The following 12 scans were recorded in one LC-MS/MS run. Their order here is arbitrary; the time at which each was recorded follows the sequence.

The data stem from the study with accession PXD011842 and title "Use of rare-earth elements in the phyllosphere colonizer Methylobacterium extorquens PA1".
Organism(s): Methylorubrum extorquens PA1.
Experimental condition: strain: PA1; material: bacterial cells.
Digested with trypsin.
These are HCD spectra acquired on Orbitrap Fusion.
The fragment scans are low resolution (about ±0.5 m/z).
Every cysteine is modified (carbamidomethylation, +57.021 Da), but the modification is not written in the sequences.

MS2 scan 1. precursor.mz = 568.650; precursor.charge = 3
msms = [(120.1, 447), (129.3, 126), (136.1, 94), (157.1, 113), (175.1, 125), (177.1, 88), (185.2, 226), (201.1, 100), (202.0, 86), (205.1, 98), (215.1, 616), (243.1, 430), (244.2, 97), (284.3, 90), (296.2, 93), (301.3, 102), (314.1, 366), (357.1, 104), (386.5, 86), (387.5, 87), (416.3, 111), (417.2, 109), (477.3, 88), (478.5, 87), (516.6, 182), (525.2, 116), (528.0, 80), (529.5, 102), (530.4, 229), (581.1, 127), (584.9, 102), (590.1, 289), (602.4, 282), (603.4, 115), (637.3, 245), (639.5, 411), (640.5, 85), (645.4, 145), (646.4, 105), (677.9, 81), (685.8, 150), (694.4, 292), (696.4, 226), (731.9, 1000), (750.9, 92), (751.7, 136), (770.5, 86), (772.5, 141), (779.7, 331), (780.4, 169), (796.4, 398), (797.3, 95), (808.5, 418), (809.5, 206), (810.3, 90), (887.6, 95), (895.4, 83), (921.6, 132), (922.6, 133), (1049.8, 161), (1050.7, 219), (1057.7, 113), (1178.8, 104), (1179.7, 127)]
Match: IEALVEQLYDINKR [high, 99%]
Peak annotations:
136.1,imm. Y
157.1,y1-H2O
175.1,y1
215.1,a2
243.1,b2
296.2,b3-H2O
314.1,b3
525.2,y8^2 or y13-H2O^3
530.4,y4 or b9^2
590.1,y9^2
637.3,b6-H2O
639.5,y10^2
645.4,y5
731.9,y12^2
796.4,y13^2
808.5,y6
809.5,y6+i
921.6,y7
1049.8,y8
1178.8,y9
Retention time: 68.5 min

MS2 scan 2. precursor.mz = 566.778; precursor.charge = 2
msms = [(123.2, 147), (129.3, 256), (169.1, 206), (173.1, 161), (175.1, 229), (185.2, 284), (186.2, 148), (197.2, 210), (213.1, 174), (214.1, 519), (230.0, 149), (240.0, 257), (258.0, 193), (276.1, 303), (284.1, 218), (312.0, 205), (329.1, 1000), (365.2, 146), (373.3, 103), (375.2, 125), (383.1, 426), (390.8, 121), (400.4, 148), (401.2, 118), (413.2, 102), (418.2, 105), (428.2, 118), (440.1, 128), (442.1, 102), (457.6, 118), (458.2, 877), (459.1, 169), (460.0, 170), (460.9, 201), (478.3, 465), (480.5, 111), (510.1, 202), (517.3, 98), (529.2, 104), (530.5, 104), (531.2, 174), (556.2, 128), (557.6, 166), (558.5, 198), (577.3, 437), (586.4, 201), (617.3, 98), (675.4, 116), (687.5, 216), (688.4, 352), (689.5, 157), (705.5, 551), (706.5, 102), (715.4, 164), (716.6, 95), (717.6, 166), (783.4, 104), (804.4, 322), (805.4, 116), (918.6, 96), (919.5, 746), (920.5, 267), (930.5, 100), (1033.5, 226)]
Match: VNDVQVSDEK [high, 99%]
Peak annotations:
197.2,b2-NH3
214.1,b2
276.1,y2
329.1,b3
428.2,b4
478.3,y4
517.3,y9^2
556.2,b5
577.3,y5
705.5,y6
706.5,y6+i
804.4,y7
805.4,y7+i
919.5,y8
920.5,y8+i
1033.5,y9
Retention time: 17.2 min

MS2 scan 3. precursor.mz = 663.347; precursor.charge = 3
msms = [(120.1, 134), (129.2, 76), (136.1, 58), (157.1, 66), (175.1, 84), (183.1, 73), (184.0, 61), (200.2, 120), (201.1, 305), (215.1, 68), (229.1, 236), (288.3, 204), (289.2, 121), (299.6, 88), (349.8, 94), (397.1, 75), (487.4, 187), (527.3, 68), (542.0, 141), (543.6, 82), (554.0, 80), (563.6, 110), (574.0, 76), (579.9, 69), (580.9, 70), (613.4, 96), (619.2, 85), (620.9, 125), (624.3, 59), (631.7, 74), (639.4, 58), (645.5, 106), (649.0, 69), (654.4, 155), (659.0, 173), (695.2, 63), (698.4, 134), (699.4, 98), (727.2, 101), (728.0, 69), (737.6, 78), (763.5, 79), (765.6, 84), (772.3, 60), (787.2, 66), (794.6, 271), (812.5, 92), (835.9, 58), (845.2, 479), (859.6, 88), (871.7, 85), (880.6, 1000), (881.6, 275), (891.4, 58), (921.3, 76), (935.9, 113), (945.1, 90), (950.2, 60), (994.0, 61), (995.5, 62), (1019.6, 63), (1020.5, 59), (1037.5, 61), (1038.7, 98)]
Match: VEATGSRPAEVGAFELAQR [high, 99%]
Peak annotations:
120.1,imm. F
157.1,y1-H2O
175.1,y1
201.1,a2
229.1,b2
487.4,y4
527.3,b6-H2O
613.4,b13^2
763.5,y6
794.6,y15^2
845.2,y16^2
880.6,y17^2
891.4,y8
945.1,y18^2
Retention time: 48.8 min

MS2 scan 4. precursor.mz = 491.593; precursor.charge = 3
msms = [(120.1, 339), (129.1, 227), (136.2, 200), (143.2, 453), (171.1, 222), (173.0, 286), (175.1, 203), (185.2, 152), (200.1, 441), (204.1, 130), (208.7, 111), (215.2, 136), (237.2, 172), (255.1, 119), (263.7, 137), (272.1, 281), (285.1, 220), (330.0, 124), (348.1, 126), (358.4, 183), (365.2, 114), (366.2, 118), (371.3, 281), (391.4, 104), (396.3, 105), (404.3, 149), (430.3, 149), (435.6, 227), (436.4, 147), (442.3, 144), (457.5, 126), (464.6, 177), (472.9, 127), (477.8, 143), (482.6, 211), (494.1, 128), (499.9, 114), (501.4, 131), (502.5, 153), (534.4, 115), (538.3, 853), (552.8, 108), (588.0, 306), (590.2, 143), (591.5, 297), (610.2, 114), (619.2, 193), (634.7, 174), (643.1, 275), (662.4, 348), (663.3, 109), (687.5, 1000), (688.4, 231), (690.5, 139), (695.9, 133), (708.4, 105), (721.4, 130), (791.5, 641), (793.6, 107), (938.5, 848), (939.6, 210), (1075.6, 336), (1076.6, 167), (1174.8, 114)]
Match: VAQVHFEAGYVPR [high, 99%]
Peak annotations:
120.1,imm. F
136.2,imm. Y
143.2,a2
171.1,b2
175.1,y1
255.1,y2-NH3
272.1,y2
371.3,y3
396.3,y7^2
534.4,y4
538.3,y9^2
588.0,y10^2
591.5,y5
662.4,y6
663.3,y6+i
687.5,y12^2
791.5,y7
938.5,y8
1075.6,y9
1076.6,y9+i
1174.8,y10
Retention time: 43.8 min

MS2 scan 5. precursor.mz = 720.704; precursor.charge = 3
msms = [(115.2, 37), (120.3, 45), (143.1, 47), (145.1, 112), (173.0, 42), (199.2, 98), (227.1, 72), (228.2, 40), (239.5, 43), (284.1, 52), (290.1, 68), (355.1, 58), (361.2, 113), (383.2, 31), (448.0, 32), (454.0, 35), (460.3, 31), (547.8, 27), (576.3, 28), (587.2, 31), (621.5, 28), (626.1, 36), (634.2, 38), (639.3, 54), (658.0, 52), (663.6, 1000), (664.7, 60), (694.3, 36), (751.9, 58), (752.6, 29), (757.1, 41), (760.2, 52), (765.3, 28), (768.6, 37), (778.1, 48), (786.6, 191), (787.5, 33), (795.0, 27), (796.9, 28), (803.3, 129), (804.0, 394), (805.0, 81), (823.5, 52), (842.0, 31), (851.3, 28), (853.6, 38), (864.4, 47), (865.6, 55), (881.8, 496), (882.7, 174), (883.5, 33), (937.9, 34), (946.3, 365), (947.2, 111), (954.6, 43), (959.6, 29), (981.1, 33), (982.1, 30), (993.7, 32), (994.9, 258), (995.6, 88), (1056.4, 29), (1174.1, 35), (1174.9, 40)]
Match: TAPEGVSEIAAVEALEDFRR [high, 99%]
Peak annotations:
120.3,imm. F
145.1,a2
173.0,b2
460.3,y3-H2O
576.3,y4-NH3
663.6,b14^2 or y18^3
760.2,y13^2
803.3,y14^2
842.0,b17^2
881.8,y16^2
946.3,y17^2
993.7,b19^2
994.9,y18^2
Retention time: 81.1 min

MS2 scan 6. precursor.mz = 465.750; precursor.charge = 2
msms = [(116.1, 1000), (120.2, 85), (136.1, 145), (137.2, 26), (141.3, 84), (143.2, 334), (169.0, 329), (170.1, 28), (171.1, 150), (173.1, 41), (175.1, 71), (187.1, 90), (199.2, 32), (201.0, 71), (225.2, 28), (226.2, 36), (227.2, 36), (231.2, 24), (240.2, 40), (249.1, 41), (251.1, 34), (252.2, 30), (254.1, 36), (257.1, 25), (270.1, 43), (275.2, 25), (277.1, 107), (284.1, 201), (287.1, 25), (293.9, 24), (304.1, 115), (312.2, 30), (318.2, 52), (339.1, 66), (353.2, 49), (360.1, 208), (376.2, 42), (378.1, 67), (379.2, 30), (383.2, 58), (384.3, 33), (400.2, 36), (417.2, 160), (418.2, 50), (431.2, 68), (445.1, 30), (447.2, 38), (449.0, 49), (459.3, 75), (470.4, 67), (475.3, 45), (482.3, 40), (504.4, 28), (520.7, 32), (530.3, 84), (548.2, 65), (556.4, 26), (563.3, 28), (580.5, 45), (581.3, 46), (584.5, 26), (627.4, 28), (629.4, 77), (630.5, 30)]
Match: AVFETVPAP [high, 99%]
Peak annotations:
116.1,y1
120.2,imm. F
143.2,a2
169.0,y2-H2O
171.1,b2
187.1,y2
284.1,y3
318.2,b3
383.2,y4
447.2,b4
530.3,b5-H2O
548.2,b5
629.4,b6-H2O
630.5,b6-H2O+i
Retention time: 67.3 min

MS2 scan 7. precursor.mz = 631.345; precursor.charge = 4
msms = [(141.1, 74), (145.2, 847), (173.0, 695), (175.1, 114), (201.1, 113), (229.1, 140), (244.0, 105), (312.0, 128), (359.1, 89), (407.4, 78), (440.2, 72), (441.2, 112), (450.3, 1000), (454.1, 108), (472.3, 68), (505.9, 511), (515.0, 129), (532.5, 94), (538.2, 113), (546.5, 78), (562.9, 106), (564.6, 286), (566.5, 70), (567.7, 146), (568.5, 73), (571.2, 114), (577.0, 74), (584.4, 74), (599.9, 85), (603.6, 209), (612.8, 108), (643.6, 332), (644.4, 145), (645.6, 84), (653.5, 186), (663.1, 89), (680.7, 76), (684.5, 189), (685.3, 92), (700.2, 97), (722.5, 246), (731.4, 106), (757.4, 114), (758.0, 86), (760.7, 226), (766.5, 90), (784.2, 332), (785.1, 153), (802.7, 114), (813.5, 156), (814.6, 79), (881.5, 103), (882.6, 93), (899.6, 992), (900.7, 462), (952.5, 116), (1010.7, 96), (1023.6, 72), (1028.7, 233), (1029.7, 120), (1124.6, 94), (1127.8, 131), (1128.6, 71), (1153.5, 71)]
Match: TAADLGRQPVDISAVEPASEIVKR [high, 99%]
Peak annotations:
145.2,a2
173.0,b2
175.1,y1
359.1,b4
407.4,b8^2
450.3,y8^2
472.3,b5
515.0,y9^2
562.9,b11^2
564.6,y10^2
643.6,y12^2
663.1,b13^2
700.2,y13^2
722.5,y20^3
731.4,y6
757.4,y14^2
760.7,y21^3
784.2,y22^3
802.7,y7
813.5,b8
814.6,b8+i
899.6,y8
900.7,y8+i
1028.7,y9
1029.7,y9+i
1124.6,b11
1127.8,y10
1128.6,y10+i
Retention time: 59.1 min

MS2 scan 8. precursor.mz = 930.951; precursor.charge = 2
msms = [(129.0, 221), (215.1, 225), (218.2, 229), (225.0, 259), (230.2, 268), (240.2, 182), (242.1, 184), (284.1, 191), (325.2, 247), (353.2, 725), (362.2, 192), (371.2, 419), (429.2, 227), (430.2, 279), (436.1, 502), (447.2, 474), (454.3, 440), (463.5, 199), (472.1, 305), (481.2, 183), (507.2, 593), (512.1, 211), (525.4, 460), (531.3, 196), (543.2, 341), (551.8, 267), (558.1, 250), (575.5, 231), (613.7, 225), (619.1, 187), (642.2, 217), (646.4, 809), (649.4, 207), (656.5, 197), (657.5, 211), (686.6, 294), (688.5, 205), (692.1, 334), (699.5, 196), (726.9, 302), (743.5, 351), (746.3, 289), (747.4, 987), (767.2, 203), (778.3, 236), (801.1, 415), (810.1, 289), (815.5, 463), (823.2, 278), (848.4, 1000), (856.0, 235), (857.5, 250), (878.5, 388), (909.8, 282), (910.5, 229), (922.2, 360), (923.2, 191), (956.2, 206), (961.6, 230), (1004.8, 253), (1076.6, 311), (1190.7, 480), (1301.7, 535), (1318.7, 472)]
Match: ELQTAQNDLTTAQNDAK [high, 99%]
Peak annotations:
129.0,y1-H2O
215.1,a2
218.2,y2
225.0,b2-H2O
353.2,b3-H2O
371.2,b3
429.2,y4-H2O
430.2,y4-NH3
447.2,y4
454.3,b4-H2O
472.1,b4
481.2,y9^2
525.4,b5-H2O
543.2,b5
575.5,y5
646.4,y6
747.4,y7
767.2,b7-H2O
810.1,y15^2
848.4,y8
922.2,prec-H2O^2
961.6,y9
1076.6,y10
1190.7,y11
1318.7,y12
Retention time: 39.2 min

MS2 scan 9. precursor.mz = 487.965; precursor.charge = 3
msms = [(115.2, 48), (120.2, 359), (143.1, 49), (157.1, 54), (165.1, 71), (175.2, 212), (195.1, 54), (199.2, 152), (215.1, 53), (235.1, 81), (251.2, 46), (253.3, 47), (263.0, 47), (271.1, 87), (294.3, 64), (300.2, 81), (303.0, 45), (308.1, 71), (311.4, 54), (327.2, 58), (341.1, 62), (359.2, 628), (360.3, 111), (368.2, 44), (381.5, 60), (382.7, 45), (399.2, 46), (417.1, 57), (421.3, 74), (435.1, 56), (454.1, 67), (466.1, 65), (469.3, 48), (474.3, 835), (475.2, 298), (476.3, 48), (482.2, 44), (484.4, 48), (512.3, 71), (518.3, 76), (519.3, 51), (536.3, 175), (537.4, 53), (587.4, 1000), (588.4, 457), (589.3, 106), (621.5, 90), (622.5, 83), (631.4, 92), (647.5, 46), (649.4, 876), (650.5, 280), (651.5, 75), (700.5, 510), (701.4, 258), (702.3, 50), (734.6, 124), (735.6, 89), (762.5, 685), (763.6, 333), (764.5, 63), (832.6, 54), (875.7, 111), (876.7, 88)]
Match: LHGLDLLIIDALR [high, 99%]
Peak annotations:
157.1,y1-H2O
175.2,y1
251.2,b2
359.2,y3
360.3,y3+i
421.3,b4
474.3,y4
475.2,y4+i
518.3,b5-H2O
536.3,b5
537.4,b5+i
587.4,y5
588.4,y5+i
631.4,b6-H2O
649.4,b6
650.5,b6+i
700.5,y6
701.4,y6+i
762.5,b7
763.6,b7+i
875.7,b8
Retention time: 93.0 min

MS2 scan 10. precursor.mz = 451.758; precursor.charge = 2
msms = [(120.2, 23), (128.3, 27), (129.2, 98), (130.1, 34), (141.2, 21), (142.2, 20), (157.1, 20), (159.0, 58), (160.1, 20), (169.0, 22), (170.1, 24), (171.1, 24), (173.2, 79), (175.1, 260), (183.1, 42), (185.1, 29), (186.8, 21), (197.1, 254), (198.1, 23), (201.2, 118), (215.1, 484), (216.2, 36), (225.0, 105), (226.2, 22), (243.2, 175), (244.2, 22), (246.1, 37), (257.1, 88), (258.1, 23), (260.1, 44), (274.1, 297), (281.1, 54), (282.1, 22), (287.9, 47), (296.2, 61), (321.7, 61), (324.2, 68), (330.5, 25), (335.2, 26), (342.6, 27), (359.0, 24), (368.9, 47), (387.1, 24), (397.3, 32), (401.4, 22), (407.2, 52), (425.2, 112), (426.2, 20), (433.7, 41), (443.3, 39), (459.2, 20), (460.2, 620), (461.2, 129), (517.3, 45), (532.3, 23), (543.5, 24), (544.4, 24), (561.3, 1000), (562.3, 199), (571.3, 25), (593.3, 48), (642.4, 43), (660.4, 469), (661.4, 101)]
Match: ELVTWVR [high, 99%]
Peak annotations:
157.1,y1-H2O
159.0,imm. W
175.1,y1
215.1,a2
225.0,b2-H2O
243.2,b2
257.1,y2-NH3
274.1,y2
324.2,b3-H2O
425.2,b4-H2O
426.2,b4-H2O+i
460.2,y3
461.2,y3+i
561.3,y4
562.3,y4+i
642.4,y5-H2O
660.4,y5
661.4,y5+i
Retention time: 53.0 min

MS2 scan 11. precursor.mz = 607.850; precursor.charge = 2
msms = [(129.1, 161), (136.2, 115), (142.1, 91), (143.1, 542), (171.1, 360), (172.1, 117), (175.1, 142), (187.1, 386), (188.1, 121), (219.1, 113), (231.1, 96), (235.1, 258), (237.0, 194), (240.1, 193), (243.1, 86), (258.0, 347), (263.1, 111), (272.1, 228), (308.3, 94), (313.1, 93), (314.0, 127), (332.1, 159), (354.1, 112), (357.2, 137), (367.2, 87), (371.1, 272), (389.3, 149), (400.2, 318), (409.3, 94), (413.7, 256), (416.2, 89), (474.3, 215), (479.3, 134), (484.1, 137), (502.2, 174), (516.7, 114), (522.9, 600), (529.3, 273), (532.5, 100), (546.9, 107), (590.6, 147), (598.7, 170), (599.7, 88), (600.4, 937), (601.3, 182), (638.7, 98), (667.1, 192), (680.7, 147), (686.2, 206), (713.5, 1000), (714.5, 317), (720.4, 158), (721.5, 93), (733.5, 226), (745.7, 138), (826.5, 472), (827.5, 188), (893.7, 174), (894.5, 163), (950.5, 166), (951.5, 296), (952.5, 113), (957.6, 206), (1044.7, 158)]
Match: GLSMLIAEKPR [high, 99%]
Peak annotations:
143.1,a2
171.1,b2
175.1,y1
240.1,b3-H2O
258.0,b3
272.1,y2
357.2,y6^2
371.1,b4-H2O
389.3,b4
400.2,y3
413.7,y7^2
479.3,y8^2
502.2,b5
522.9,y9^2
529.3,y4
600.4,y5
601.3,y5+i
686.2,b7
713.5,y6
714.5,y6+i
826.5,y7
827.5,y7+i
957.6,y8
1044.7,y9
Retention time: 44.6 min

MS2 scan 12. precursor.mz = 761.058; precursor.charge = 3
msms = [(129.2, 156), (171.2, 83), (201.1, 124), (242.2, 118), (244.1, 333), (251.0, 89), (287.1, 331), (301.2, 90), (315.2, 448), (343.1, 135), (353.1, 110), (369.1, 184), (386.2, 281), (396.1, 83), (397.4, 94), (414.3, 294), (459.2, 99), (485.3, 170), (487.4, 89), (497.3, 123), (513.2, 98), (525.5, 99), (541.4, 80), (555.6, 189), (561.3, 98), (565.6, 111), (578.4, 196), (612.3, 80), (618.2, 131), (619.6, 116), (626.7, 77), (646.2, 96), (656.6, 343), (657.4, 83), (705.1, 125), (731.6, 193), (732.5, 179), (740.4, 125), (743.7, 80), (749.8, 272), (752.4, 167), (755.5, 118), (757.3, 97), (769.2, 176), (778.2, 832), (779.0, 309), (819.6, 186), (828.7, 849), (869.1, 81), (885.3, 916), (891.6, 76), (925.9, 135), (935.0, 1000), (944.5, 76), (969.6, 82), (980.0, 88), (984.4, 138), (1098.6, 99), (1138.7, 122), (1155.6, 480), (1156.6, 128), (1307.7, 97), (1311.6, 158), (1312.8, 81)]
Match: AGDAVVLTGWGVGETHLGGLSER [high, 99%]
Peak annotations:
129.2,b2
244.1,b3
287.1,y2-NH3 or a4
315.2,b4
386.2,y11^3 or a5
414.3,b5
485.3,y9^2 or a6
487.4,y4-NH3
561.3,y5
578.4,y11^2
618.2,y6
626.7,b7
656.6,y13^2 or y19^3
731.6,y7
749.8,y14^2
755.5,prec-H2O^3
778.2,y15^2
819.6,y16-H2O^2
828.7,y16^2
885.3,y17^2
969.6,y9
984.4,y19^2
1098.6,y10
1155.6,y11
1156.6,y11+i
1311.6,y13
Retention time: 73.7 min